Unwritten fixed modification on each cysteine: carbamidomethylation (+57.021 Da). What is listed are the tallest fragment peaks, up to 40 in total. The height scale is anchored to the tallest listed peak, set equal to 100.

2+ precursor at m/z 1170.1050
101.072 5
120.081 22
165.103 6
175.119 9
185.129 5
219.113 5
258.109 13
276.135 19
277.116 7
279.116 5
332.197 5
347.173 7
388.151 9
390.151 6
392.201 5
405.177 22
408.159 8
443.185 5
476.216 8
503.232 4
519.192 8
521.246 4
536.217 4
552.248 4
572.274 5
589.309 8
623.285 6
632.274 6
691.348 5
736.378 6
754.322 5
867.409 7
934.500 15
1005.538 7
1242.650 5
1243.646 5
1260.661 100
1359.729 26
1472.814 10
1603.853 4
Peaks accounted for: 175.119 (y1); 934.500 (y8); 1005.538 (y9); 1260.661 (y12); 1359.729 (y13); 1472.814 (y14); 1603.853 (y15); 185.129 (b2); 332.197 (b3); 867.409 (b7); 1242.650 (y12-H2O); 572.274 (b5-NH3); 219.113 (AF internal); 258.109 (QE internal); 276.135 (FQ internal); 279.116 (FM internal); 347.173 (AFQ internal); 390.151 (EFM-H2O internal); 392.201 (FMI internal); 405.177 (FQE internal); 408.159 (EFM internal); 476.216 (AFQE internal); 521.246 (EFMI internal); 536.217 (QEFM internal); 552.248 (FQEF internal); 101.072 (immonium Q); 120.081 (immonium F); 1243.646 (y12-H2O 13C)
Hits:
#1 LAFQEFMIVPSAAPTFSE[+14.0157]ALR | 0.80
#2 other | 0.20

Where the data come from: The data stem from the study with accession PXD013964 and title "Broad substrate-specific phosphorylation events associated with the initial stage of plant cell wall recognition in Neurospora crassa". The sample was sourced from Neurospora crassa. Sample conditions: strain: FGSC 2489; genotype: wild type; medium: Vogel's salts, pre-grown on 2% sucrose; treatment: D-galacturonic acid + L-rhamnose; dose: 1 mM each; time: 2 minute. Cleavage enzyme: trypsin. These spectra were measured on Q Exactive.